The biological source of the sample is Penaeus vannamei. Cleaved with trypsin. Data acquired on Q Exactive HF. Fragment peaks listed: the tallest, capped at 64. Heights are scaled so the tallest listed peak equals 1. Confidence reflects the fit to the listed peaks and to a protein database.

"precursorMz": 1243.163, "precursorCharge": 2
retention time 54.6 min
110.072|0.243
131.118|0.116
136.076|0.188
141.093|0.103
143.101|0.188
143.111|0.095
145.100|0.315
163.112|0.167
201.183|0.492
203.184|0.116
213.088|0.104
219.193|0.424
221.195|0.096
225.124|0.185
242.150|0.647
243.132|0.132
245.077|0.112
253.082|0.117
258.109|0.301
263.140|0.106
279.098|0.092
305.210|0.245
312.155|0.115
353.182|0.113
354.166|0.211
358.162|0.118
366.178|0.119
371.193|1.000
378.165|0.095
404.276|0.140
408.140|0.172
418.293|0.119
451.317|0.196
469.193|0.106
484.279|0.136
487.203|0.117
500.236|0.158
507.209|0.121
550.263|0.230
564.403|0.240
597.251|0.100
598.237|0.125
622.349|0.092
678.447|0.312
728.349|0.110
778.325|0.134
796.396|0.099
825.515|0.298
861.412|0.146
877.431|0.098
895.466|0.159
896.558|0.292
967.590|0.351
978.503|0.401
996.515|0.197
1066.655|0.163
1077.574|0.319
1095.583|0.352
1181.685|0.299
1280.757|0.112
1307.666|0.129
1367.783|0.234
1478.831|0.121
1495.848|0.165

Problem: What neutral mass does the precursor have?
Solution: Evaluating 2 × (m/z − 1.00728) gives 2484.311 Da.

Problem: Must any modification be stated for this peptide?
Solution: Yes; an iTRAQ 8-plex tag on K18.

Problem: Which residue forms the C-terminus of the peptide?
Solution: Leucine or isoleucine (L/I).

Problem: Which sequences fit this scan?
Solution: IQEIEDYVQSVDVAAFNK[iTRAQ8plex]I
Assignment confidence: almost certain

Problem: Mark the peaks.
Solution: 136.076 [imm Y] | 225.124 [b2-NH3] | 242.150 [b2] | 245.077 [internal ED] | 258.109 [internal QE] | 263.140 [internal YV] | 279.098 [internal DY] | 353.182 [b3-H2O] | 354.166 [b3-NH3] | 358.162 [internal IED] | 371.193 [b3] | 378.165 [internal DYV] | 408.140 [internal EDY] | 484.279 [b4] | 487.203 [internal EIED] | 500.236 [internal QEIE] | 507.209 [internal EDYV] | 564.403 [y2] | 678.447 [y3] | 728.349 [b6] | 825.515 [y4] | 896.558 [y5] | 967.590 [y6] | 1066.655 [y7] | 1181.685 [y8] | 1280.757 [y9] | 1367.783 [y10] | 1478.831 [y11-NH3] | 1495.848 [y11]

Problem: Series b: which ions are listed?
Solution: b2, b3, b4 and b6.